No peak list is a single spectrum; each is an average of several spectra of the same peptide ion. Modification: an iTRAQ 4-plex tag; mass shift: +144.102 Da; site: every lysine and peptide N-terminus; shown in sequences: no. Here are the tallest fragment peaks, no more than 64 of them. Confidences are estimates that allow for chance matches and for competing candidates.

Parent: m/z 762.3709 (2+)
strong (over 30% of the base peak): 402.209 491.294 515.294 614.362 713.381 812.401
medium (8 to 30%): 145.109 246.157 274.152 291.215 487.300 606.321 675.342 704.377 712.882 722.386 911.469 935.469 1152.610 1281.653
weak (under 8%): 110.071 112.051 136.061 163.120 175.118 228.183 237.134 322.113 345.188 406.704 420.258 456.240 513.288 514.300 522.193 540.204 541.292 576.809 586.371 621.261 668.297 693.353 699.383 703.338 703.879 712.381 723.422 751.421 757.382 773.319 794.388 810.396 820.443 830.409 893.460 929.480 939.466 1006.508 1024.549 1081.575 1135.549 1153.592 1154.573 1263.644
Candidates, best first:
1. EAGIVHS[+79.9663]DAEK | 99%
Modified residues: phosphorylation on S7 | Molecular formula: C56[13C]6H103N16[15N]2O24P | Monoisotopic mass: 1522.7272 Da | Explained intensity: 82% | Bond coverage: 10 of 10 | Protein: Pinin (Pnn, O35691) | Taxon: Mus musculus
Matched peaks: 713.38 parent-H3PO4++, 515.29 b4, 812.40 y6-H3PO4, 402.21 b3, 491.29 y3, 614.36 b5, 291.22 y1, 487.30 a4, 911.47 y7-H3PO4, 675.34 y5-H3PO4, 274.15 b1, 145.11 whole tag, 606.32 y4, 246.16 a1, 935.47 b8-H3PO4, 1152.61 y10-H3PO4, 420.26 y2, 345.19 b2, 576.81 y10-H3PO4++, 1081.58 y9-H3PO4, 406.70 y6-H3PO4++, 751.42 b6, 1135.55 b10-H3PO4, 110.07 Imm-H, 723.42 a6, 820.44 b7-H3PO4, 1024.55 y8-H3PO4, 456.24 y7-H3PO4++, 586.37 a5, 237.13 VH internal, 541.29 y9-H3PO4++, 773.32 y5, 1006.51 b9-H3PO4

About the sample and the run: Source species: Mus musculus. The fragments were produced by HCD.